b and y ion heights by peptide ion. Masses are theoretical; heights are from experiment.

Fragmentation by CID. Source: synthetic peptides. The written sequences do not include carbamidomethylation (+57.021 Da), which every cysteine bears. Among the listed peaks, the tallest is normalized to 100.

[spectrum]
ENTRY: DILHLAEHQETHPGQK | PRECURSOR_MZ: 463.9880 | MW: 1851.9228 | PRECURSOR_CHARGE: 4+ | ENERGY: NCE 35
m/e,RA,Annotation
542.278,100,y14^3
504.583,45,y13^3
429.246,18,y4
215.126,12,y4^2
593.796,12,b10^2
229.118,10,b2
687.842,10,y12^2
334.180,7,y6^2
569.613,6,b15^3
712.849,5,b12^2
531.260,5,y9^2
354.509,4,y9^3
421.202,3,y11^3
631.300,3,y11^2
429.882,3,b11^3
475.569,3,b12^3
595.781,3,y10^2
479.261,3,b4
792.425,3,b7
644.320,2,b11^2
332.193,2,y3
332.195,2,b6^2
529.275,2,b9^2
342.202,2,b3
592.345,2,b5
458.897,1,y12^3
397.523,1,y10^3
796.395,1,y7
667.352,1,y6
579.973,1,y15^3
398.701,1,y7^2
223.122,1,y6^3
147.113,1,y1
663.382,1,b6
507.920,1,b13^3
566.305,1,y5
929.484,1,b8
240.134,1,b4^2
761.376,1,b13^2
789.887,1,b14^2
396.716,1,b7^2
308.823,1,y8^3
526.927,1,b14^3
1287.633,1,b11
924.453,1,y8
275.171,1,y2
1057.542,1,b9
1186.585,1,b10
756.371,1,y13^2
266.136,1,y7^3
138.089,1,y2^2
1061.512,1,y9

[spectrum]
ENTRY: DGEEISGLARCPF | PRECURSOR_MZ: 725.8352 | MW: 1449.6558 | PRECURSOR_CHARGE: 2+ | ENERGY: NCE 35
m/e,RA,Annotation
1188.531,100,b11
1028.501,71,b10
907.445,66,y8
650.308,64,y5
579.271,64,y4
263.139,41,y2
423.170,40,y3
820.413,36,y7
872.400,34,b9
801.362,30,b8
544.225,17,b5
1020.530,14,y9
631.257,14,b6
668.322,14,y12^2
688.278,13,b7
763.392,12,y6
431.141,11,b4
594.769,8,b11^2
575.290,4,y10^2
302.098,4,b3
639.811,4,y11^2
1149.572,3,y10
454.226,1,y8^2
1285.584,1,b12
382.200,1,y6^2
1335.636,1,y12
1278.615,1,y11

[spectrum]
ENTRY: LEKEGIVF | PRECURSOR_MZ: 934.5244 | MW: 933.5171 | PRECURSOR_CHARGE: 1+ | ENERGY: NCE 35
m/e,RA,Annotation
769.445,100,b7
670.377,59,b6
692.398,19,y6
500.271,10,b4
557.293,4,b5
371.229,3,b3
564.303,1,y5
821.440,1,y7
265.155,1,y2
378.239,1,y3

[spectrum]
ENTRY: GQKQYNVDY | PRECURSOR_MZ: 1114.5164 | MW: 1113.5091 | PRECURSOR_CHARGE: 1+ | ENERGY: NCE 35
m/e,RA,Annotation
933.442,100,b8
818.416,73,b7
801.341,53,y6
929.436,34,y7
442.241,20,b4
605.304,19,b5
719.347,16,b6
673.283,10,y5
510.219,3,y4
396.177,1,y3
1057.495,1,y8